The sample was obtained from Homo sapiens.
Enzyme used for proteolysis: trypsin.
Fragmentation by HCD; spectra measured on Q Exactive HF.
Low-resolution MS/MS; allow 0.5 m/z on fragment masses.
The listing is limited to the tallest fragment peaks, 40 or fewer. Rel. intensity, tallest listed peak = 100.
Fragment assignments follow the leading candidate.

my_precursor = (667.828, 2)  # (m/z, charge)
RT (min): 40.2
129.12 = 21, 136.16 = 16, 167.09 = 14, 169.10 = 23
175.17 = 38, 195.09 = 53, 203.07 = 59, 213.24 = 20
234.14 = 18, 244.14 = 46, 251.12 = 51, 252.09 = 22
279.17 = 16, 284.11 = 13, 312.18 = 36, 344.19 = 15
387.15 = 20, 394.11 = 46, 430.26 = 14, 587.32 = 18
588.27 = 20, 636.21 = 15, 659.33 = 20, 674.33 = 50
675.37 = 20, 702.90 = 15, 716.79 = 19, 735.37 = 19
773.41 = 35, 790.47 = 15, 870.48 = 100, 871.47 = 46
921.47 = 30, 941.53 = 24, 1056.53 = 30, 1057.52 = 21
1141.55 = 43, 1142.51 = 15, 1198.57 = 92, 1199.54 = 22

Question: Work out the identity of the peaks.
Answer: y10 at 870.48 | a2 at 251.12 | y8 at 674.33 | b3 at 394.11 | y10 13C at 871.47 | y1 at 175.17 | y9 at 773.41 | y12 at 1056.53 | y11 at 941.53 | y12 13C at 1057.52 | y9^2 at 387.15 | y8 13C at 675.37 | y7 at 587.32 | b2 at 279.17

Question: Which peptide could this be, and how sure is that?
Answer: FMDAPVSGGVGAAR (high, 99%)